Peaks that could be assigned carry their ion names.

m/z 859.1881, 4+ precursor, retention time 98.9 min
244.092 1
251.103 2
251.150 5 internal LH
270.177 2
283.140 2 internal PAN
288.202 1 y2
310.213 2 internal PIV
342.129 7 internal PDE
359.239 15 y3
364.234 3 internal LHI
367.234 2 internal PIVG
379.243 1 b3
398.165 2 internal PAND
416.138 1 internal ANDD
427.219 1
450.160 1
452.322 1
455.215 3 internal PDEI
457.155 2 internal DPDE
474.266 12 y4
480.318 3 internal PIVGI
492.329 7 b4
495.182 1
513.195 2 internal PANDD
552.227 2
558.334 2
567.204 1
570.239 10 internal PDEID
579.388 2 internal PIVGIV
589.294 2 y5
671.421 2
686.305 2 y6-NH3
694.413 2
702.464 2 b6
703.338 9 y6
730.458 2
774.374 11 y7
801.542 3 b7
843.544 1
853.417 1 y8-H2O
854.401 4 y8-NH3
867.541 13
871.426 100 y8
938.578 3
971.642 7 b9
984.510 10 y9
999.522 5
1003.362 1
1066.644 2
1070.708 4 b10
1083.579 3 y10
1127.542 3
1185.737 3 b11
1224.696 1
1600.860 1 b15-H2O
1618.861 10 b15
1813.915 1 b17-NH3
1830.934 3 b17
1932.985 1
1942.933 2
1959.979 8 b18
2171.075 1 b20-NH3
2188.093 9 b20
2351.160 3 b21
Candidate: KLHIPIVGIVDTNCDPDEIDYVIPANDDAIR
Probability: 99%
Not ruled out: none in contention
PTMs: none | Elemental formula: C151H241N39O50S | Theoretical neutral mass: 3432.7235 Da | Matched intensity: 84% | Backbone bonds with an ion: 20 of 30 | Protein match: Small ribosomal subunit protein uS2 (rpsB, A0A0B6ARJ5) | Position in protein: 178-208
Likely co-fragmented peptide: GADMVFVTAGMGGGTGTGAAPVIAQIAR (3+), giving b3 (244.09); y5 (558.33); y6 (671.42); y8 (867.54); y9 (938.58)

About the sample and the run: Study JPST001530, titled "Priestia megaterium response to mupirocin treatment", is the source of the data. The origin of the sample is Priestia megaterium NBRC 15308 = ATCC 14581. Recorded for this sample: strain: NBRC 15308 (ATCC 14581). Digestion protease: trypsin. The instrument was Q Exactive.